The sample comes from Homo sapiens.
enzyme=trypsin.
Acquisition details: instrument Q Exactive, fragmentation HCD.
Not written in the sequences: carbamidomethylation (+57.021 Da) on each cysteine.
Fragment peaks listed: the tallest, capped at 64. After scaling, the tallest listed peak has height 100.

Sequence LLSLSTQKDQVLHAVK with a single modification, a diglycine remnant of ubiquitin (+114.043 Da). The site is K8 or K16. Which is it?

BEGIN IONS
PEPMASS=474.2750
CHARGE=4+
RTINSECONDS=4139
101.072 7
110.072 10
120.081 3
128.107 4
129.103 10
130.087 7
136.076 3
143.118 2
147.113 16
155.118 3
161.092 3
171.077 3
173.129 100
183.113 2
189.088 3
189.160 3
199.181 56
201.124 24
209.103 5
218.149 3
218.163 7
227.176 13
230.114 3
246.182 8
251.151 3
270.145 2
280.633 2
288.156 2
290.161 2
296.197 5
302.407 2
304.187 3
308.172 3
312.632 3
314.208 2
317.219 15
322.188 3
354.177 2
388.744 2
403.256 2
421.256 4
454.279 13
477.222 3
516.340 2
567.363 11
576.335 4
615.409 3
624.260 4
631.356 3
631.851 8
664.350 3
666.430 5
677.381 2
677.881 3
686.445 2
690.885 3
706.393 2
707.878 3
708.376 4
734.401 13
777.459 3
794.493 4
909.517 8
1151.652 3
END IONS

Checked against y1 at 147.113, y3 at 317.219 and y4 at 454.279: K8 fits, no fit for K16. The peptide is LLSLSTQK[GG]DQVLHAVK, with the modification on K8.

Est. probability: 0.99
Fragment annotation:
mz,ion
101.072,imm(Q)
110.072,imm(H)
129.103,y1-H2O
130.087,y1-NH3
147.113,y1
161.092,ST-CO internal
171.077,ST-H2O internal
173.129,LS-CO internal
183.113,LS-H2O internal
189.088,ST internal
199.181,a2
201.124,LS internal
209.103,HA internal
227.176,b2
230.114,TQ internal
246.182,y2
251.151,LH internal
270.145,SLS-H2O internal
288.156,SLS internal
296.197,b3-H2O
308.172,HAV internal
314.208,b3
317.219,y3
322.188,LHA internal
421.256,VLHA internal
454.279,y4
567.363,y5
576.335,y9^2
631.356,y10-H2O^2
631.851,y10-NH3^2
666.430,y6
690.885,y11^2
734.401,y12^2
777.459,y7-NH3
794.493,y7
909.517,y8
1151.652,y9